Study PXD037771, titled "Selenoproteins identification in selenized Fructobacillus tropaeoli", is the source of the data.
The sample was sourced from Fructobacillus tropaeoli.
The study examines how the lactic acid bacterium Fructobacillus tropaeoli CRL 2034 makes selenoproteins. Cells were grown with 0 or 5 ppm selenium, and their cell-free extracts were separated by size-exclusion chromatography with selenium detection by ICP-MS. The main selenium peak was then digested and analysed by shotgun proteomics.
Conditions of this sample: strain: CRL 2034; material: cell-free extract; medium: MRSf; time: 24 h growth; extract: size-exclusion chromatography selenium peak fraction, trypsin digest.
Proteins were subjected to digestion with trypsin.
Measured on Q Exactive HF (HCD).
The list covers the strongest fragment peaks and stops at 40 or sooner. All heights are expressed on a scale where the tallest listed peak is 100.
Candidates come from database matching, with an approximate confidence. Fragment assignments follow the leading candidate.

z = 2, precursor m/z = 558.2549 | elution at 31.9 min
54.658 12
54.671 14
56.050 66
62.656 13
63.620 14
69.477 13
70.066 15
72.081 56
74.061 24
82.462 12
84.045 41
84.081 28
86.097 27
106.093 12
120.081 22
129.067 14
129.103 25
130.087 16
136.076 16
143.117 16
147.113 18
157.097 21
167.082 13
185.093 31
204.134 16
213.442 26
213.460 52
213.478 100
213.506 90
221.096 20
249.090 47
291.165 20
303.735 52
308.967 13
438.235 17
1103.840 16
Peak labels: 74.061 -> imm(T) | 84.045 -> imm(E-H2O) | 84.081 -> imm(K-NH3) | 120.081 -> imm(F) | 129.103 -> y1-H2O | 130.087 -> y1-NH3 | 147.113 -> y1 | 185.093 -> b2-CH4SO | 204.134 -> y2 | 221.096 -> a2 | 249.090 -> b2 | 291.165 -> y3 | 438.235 -> y4
Leading candidate: M[+15.9949]TTAEQFSGK (confidence 99%)
Modifications: oxidation on M1
Calculated monoisotopic mass: 1114.4965 Da
Residues whose order the peaks leave open: M1-T2, T3-Q6